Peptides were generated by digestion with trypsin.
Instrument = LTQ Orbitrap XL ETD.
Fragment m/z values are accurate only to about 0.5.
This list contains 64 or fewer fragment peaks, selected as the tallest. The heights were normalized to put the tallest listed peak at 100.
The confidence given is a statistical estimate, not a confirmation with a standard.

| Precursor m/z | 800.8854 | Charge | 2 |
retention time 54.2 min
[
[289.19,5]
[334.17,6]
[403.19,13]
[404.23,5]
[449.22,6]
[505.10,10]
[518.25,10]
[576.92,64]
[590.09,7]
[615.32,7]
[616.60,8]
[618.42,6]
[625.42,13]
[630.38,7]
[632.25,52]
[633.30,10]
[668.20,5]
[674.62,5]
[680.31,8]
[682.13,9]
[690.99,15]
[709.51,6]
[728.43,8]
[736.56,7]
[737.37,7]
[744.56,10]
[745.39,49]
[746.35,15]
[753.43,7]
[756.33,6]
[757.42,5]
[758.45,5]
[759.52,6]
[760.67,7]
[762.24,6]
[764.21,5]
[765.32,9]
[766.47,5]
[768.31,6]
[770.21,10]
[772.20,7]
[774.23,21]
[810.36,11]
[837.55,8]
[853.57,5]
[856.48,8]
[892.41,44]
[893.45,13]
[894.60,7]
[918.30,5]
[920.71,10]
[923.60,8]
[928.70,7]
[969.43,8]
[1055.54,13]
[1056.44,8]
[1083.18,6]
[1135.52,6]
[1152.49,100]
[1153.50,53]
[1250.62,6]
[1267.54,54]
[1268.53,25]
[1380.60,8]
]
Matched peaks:
y4 518.25
y5 +N 632.25
y6 +I 745.39
y7 +F 892.41
y8 +Y 1055.54
y9 +P 1152.49
y9++ 576.92
y10 +S[+27.9949] 1267.54
y11 +L 1380.60
y11++ 690.99
b3 +GYL 334.17
b4 +S[+27.9949] 449.22
b7 +PYF 856.48
b8 +I 969.43
y5-NH3 615.32
y9-NH3 1135.52
y10-NH3 1250.62
y10-H2O++ 625.42
y5 isotope 633.30
y6 isotope 746.35
y7 isotope 893.45
y8 isotope 1056.44
y9 isotope 1153.50
y10 isotope 1268.53
Proposed sequence: GYLS[+27.9949]PYFINNQEK
ID confidence: high
Other possibilities: n/a
Molecular formula: C74H105N17O23
Precursor error: -0.4 ppm
Explained intensity: 66%
Observed mass: 1599.756 Da